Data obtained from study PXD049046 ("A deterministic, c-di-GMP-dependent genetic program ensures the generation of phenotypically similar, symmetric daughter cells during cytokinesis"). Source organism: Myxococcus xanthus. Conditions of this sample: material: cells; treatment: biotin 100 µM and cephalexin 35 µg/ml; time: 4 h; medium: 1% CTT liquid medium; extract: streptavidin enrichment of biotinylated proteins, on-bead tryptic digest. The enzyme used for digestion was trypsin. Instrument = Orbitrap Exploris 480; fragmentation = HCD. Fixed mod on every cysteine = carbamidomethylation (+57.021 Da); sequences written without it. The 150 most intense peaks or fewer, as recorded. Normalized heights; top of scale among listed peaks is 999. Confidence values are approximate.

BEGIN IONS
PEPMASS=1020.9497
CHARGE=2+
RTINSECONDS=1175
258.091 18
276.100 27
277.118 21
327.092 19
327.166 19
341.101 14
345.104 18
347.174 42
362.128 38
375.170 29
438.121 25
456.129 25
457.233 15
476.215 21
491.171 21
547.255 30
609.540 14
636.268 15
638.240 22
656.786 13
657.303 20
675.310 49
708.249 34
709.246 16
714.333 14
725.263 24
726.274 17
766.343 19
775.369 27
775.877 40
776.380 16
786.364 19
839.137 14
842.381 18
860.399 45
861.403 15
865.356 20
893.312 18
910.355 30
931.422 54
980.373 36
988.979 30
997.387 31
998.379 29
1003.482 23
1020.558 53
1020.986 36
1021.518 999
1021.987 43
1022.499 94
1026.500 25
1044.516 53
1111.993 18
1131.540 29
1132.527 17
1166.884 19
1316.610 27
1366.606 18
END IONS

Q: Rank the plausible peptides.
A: MSGVTAQGQALSGQSFEDNN (0.98)

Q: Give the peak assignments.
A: 931.422: b10+ | 1044.516: b11+ | 675.310: b7+ | 860.399: b9+ | 347.174: a4+ | 362.128: y3+ | 980.373: y9-NH3+ | 708.249: y6-NH3+ | 997.387: y9+ | 910.355: y8+ | 547.255: b6+ | 1131.540: b12+ | 375.170: b4+ | 276.100: b3+ | 1316.610: b14+ | 1026.500: b11-H2O+ | 725.263: y6+ | 638.240: y5+ | 491.171: y4+ | 277.118: internal FE | 476.215: b5+ | 657.303: b7-H2O+ | 258.091: b3-H2O+ | 1366.606: y13+ | 893.312: y8-NH3+ | 842.381: b9-H2O+ | 345.104: y3-NH3+ | 709.246: y6-NH3+ iso1 | 861.403: b9+ iso1 | 714.333: b8-H2O+

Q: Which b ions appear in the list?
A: b3, b4, b5, b6, b7, b9, b10, b11, b12 and b14.

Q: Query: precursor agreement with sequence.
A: m/z (calc) = 1020.9500; error = -0.3 ppm.

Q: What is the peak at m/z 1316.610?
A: m/z 1316.610 represents b14+, namely the first 14 residues (MSGVTAQGQALSGQ), charge 1+.

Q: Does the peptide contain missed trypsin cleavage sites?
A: Count: 0.